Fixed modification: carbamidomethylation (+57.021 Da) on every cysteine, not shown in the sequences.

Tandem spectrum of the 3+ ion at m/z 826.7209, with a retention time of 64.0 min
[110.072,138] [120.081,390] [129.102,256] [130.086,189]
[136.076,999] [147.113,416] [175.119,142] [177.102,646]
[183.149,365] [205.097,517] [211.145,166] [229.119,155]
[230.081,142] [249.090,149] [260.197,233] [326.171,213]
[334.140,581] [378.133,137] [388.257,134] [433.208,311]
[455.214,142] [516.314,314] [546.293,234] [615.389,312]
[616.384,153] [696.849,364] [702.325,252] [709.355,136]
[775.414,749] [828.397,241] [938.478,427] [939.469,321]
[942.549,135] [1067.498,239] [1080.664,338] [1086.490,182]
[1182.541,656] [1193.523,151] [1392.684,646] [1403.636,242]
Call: GFEVLYM[Oxidation]TEPIDEYCVQQLK
Conf.: very strong, 99%
Chemical formula: C111H168N24O36S2; Theoretical neutral mass: 2477.1495 Da; Precursor mass error: -3.5 ppm; Intensity explained: 80%; Bonds covered: 14 of 19; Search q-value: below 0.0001; Precursor neutral mass: 2477.141 Da
Assignments:
y1	147.113
y2	260.197
y3	388.257
y4	516.314
y5	615.389
y6	775.414
y7	938.478
y9	1182.541
y11	1392.684
y11(2+)	696.849
b2	205.097
b3	334.140
b4	433.208
b5	546.293
b6	709.355
b9	1086.490
y1-18	129.102
y1-17	130.086
a2	177.102
int. PI-28	183.149
int. PI	211.145
int. EV	229.119
int. M[Oxidation]T	249.090
int. PID	326.171
int. M[Oxidation]TE	378.133
int. EPID	455.214
immonium F	120.081
immonium Y	136.076

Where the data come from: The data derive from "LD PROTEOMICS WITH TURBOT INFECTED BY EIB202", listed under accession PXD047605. The sample was taken from Scophthalmus maximus. Experimental condition: material: liver lipid droplets; time: 48 hours post-injection; treatment: PBS injection (control). Digestion: trypsin. MS2 spectra: HCD, acquired on Q Exactive HF.